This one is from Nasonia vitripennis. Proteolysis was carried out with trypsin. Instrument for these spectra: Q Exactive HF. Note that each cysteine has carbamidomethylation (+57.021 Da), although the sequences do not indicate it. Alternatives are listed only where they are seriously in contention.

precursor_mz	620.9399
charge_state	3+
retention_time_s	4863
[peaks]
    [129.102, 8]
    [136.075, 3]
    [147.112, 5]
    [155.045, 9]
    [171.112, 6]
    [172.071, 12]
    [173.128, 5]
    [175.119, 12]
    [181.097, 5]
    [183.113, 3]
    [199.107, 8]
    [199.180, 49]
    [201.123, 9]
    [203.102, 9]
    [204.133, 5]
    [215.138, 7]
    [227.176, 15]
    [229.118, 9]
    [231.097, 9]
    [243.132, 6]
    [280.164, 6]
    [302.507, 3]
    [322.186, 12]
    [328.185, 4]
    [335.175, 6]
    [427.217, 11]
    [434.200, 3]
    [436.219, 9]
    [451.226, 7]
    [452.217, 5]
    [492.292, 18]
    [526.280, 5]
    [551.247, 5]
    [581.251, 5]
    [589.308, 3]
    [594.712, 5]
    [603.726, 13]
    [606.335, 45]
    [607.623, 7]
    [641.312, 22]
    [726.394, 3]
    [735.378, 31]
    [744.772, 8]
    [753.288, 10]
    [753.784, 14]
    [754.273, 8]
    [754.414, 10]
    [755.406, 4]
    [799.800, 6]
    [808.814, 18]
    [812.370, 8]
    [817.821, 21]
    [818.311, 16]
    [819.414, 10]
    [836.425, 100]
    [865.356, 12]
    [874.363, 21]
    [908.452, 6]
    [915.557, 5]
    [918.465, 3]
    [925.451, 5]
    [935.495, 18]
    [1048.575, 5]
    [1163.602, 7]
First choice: ILEAIDSGYFYDTMGK plus a calcium ion in place of two protons (+37.947 Da), site not determined, probability 90%
Precursor neutral mass: 1859.798 Da
Fragment matches: [(129.102, "y1-H2O"), (136.075, "imm. Y"), (147.112, "y1"), (199.180, "a2"), (204.133, "y2"), (227.176, "b2"), (335.175, "y3"), (436.219, "y4"), (594.712, "y10-H2O^2"), (603.726, "y10^2"), (808.814, "y14-H2O^2"), (817.821, "y14^2"), (865.356, "y15-H2O^2"), (874.363, "y15^2")]